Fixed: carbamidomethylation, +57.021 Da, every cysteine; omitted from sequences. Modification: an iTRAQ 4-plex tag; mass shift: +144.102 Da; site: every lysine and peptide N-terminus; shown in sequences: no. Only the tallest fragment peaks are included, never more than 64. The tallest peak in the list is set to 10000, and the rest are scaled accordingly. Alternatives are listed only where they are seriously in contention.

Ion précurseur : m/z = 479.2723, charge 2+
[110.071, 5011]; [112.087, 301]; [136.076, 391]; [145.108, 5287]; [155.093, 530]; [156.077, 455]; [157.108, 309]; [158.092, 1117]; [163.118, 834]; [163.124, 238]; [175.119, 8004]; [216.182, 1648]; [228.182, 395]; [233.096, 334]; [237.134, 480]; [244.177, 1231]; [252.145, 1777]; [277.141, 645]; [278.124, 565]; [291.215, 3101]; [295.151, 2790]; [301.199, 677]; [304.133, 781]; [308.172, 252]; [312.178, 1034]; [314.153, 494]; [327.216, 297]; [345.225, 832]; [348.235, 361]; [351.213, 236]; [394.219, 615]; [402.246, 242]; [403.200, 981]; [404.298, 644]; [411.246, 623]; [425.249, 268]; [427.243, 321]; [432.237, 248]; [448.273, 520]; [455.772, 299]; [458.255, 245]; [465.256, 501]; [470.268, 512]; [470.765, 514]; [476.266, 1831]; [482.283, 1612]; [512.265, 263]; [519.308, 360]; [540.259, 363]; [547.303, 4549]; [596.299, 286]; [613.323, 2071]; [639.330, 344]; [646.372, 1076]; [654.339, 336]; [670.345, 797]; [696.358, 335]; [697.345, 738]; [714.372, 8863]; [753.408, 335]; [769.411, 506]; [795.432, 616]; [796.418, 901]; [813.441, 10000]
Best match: VTMAVHR (secure, 99%)
Molecular formula: C38[13C]3H72N13[15N]O10S; Monoisotopic mass: 956.5348 Da; Matched intensity: 67%; Protein: Serine (or cysteine) peptidase inhibitor, clade A (alpha-1 antiproteinase, antitrypsin), member 16 (Serpina16, D3Z660); Protein positions: 346-352; Residues the ladder does not order: none
Fragment matches: 175.12 (y1) | 312.18 (y2) | 411.25 (y3) | 482.28 (y4) | 613.32 (y5) | 714.37 (y6) | 244.18 (b1) | 345.23 (b2) | 476.27 (b3) | 547.30 (b4) | 646.37 (b5) | 157.11 (y1-H2O) | 158.09 (y1-NH3) | 295.15 (y2-NH3) | 394.22 (y3-NH3) | 465.26 (y4-NH3) | 596.30 (y5-NH3) | 696.36 (y6-H2O) | 697.35 (y6-NH3) | 327.22 (b2-H2O) | 458.26 (b3-H2O) | 216.18 (a1) | 448.27 (a3) | 519.31 (a4) | 470.27 (prec-H2O^2) | 470.77 (prec-NH3^2) | 233.10 (internal-TM) | 237.13 (internal-VH) | 304.13 (internal-TMA) | 308.17 (internal-AVH) | 403.20 (internal-TMAV) | 110.07 (imm H) | 112.09 (imm R-NH3) | 145.11 (intact tag)

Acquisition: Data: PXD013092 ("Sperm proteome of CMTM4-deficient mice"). Sample organism: Mus musculus. Protein digestion was performed with trypsin. The measurements were made on Q Exactive.